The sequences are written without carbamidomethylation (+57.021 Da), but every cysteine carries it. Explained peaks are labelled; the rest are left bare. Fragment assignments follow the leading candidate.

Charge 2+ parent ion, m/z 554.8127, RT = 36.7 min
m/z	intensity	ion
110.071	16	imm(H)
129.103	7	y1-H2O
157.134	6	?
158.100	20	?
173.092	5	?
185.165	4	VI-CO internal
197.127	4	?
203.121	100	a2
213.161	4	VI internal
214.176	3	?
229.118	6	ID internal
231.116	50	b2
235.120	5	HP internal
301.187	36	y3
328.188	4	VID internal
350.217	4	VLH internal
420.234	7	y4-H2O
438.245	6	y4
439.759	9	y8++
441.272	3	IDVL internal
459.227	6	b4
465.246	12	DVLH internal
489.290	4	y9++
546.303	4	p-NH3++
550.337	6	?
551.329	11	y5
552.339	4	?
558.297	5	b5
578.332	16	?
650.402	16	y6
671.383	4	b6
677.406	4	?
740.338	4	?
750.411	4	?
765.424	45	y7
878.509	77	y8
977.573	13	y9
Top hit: MVIDVLHPGK [99%]
Mods: none; Molecular formula: C50H85N13O13S; Theoretical neutral mass: 1107.6111 Da; Error: -0.2 ppm; Explained intensity: 86%; Bond coverage: 7 of 9; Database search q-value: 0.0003; Measured neutral mass: 1107.611 Da; Specificity: one end was not made by the enzyme; Order taken from the database: P8-K10

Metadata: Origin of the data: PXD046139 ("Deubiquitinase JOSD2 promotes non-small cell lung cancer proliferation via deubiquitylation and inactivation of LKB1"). This sample is of Homo sapiens origin. The study asks how the deubiquitinase JOSD2 promotes non-small cell lung cancer growth, and it identifies LKB1 as a substrate whose kinase activity JOSD2 suppresses. Recorded for this sample: material: cell lysate affinity pull-down. The digest was prepared with trypsin. MS/MS on Q Exactive Plus, fragmentation by HCD.